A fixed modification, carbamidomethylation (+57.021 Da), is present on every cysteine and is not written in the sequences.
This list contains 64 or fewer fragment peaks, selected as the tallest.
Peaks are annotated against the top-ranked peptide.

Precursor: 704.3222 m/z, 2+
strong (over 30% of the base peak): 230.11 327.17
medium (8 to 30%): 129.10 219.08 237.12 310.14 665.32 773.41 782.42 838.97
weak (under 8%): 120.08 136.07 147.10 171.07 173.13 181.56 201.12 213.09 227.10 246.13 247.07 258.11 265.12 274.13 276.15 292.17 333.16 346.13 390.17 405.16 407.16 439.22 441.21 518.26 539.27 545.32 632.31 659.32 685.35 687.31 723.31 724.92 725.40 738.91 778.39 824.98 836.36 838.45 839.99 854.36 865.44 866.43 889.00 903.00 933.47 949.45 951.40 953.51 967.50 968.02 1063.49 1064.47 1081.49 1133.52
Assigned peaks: y2 at 230.11, y3 at 327.17, y4 at 441.21, b2 at 265.12, b6 at 723.31, b7 at 854.36, b9 at 1081.49, y2-NH3 at 213.09, y3-NH3 at 310.14, b9-H2O at 1063.49, b9-NH3 at 1064.47, a2 at 237.12, internal CLM at 405.16, immonium Y at 136.07
Putative peptide: TYGQCLMLNPPN
Match confidence: 0.99
Other candidates: none
PTMs: only the fixed ones | Formula: C60H94N16O19S2 | Calculated mass: 1406.6323 Da | Precursor mass error: -1.7 ppm | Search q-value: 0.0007 | Protein match: Antileukoproteinase (SLPI, P03973) | Precursor neutral mass: 1406.630 Da

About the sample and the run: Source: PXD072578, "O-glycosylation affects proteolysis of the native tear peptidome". Taxon: Homo sapiens. The sample: material: tear fluid; extract: endogenous peptides (10 kDa filtrate). The peptides were analyzed without enzymatic digestion. The mass spectrometer used was Orbitrap Eclipse, with HCD as the fragmentation method.